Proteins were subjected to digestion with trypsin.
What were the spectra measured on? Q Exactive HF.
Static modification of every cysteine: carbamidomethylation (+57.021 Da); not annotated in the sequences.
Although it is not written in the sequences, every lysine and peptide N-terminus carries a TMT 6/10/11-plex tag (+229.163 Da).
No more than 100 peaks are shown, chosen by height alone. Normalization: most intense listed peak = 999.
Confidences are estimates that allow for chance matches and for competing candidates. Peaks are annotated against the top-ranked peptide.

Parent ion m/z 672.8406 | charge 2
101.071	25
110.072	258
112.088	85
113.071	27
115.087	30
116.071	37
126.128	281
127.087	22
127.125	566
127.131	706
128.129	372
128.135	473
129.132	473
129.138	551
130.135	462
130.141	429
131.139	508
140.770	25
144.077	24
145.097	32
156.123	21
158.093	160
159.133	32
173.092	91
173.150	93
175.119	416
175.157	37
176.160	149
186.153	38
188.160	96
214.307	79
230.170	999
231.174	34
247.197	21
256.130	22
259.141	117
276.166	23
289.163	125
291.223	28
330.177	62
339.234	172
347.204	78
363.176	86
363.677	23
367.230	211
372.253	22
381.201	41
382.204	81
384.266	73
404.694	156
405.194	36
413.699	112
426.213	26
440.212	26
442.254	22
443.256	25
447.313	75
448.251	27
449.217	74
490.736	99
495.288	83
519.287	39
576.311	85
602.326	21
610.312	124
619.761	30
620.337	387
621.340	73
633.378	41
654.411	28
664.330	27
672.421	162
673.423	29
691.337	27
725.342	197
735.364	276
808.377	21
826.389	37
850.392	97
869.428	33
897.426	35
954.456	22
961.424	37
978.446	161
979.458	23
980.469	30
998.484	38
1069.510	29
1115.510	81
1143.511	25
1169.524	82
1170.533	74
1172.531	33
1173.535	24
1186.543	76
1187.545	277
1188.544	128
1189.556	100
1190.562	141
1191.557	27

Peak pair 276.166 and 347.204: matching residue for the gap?
That is a gap of 71.038, so it matches alanine (A) (residue mass 71.037).

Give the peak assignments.
175.119 -> y1; 276.166 -> y2; 347.204 -> y3; 448.251 -> y4; 519.287 -> y5; 620.337 -> y6; 735.364 -> y7; 850.392 -> y8; 978.446 -> y9; 367.230 -> b1; 495.288 -> b2; 610.312 -> b3; 725.342 -> b4; 826.389 -> b5; 413.699 -> b5 2+; 897.426 -> b6; 449.217 -> b6 2+; 998.484 -> b7; 1069.510 -> b8; 158.093 -> y1-NH3; 259.141 -> y2-NH3; 330.177 -> y3-NH3; 602.326 -> y6-H2O; 961.424 -> y9-NH3; 808.377 -> b5-H2O; 404.694 -> b5-H2O 2+; 440.212 -> b6-H2O 2+; 980.469 -> b7-H2O; 490.736 -> b7-H2O 2+; 339.234 -> a1; 869.428 -> a6; 664.330 -> precursor-NH3 2+; 145.097 -> TA-CO internal; 173.092 -> TA internal; 101.071 -> immonium Q; 110.072 -> immonium H; 112.088 -> immonium R-NH3; 230.170 -> tag ion; 126.128 -> tag reporter; 127.125 -> tag reporter; 127.131 -> tag reporter; 128.129 -> tag reporter; 128.135 -> tag reporter; 129.132 -> tag reporter; 129.138 -> tag reporter; 130.135 -> tag reporter; 130.141 -> tag reporter; 131.139 -> tag reporter; 231.174 -> tag ion M+1; 405.194 -> b5-H2O 2+ M+1; 621.340 -> y6 M+1; 979.458 -> y9 M+1

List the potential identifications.
HQDDTATATR
Chance of being right: 0.99

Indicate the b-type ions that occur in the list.
b1, b2, b3, b4, b5, b6, b7 and b8.